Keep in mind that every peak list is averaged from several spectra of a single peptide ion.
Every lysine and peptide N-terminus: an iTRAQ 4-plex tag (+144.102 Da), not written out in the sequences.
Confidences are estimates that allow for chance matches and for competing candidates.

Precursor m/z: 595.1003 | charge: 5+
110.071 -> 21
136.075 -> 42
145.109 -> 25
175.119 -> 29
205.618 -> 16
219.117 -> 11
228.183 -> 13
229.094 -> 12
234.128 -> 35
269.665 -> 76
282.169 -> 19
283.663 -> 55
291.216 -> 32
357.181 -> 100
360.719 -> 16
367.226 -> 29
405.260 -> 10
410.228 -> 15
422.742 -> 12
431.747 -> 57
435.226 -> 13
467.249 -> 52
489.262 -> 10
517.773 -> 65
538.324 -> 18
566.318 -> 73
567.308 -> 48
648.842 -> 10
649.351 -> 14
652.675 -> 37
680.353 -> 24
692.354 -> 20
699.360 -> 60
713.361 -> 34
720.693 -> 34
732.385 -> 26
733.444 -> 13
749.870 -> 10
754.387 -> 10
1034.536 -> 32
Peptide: HQGVM[+15.9949]VGM[+15.9949]GQKDSYVGDEAQSKR
Match probability: 99%
Alternative assignments: -
Formula: C115[13C]9H203N36[15N]3O41S2
Calculated monoisotopic mass: 2970.4653 Da
Cleavages seen: 17 of 22
Residues the ladder does not order: G9-K11, A19-K22
Ions assigned: 110.071 is Imm-H, 136.075 is Imm-Y, 145.109 is tag ion, 175.119 is y1, 205.618 is b2(2+), 234.128 is b3(2+), 282.169 is b1, 283.663 is b4(2+), 357.181 is b5(2+), 367.226 is y5(2+), 410.228 is b2, 422.742 is y6-H2O(2+), 431.747 is y6(2+), 435.226 is b7(2+), 467.249 is b3, 489.262 is y7(2+), 517.773 is y8(2+), 538.324 is a4, 566.318 is b4, 567.308 is y9(2+), 648.842 is y10(2+), 649.351 is b5-CH4SO, 652.675 is y15(3+), 692.354 is y11(2+), 713.361 is b5, 720.693 is y17(3+), 733.444 is y5, 749.870 is y12(2+), 1034.536 is y8

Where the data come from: The sample was obtained from Plasmodium falciparum. Ions fragmented via HCD.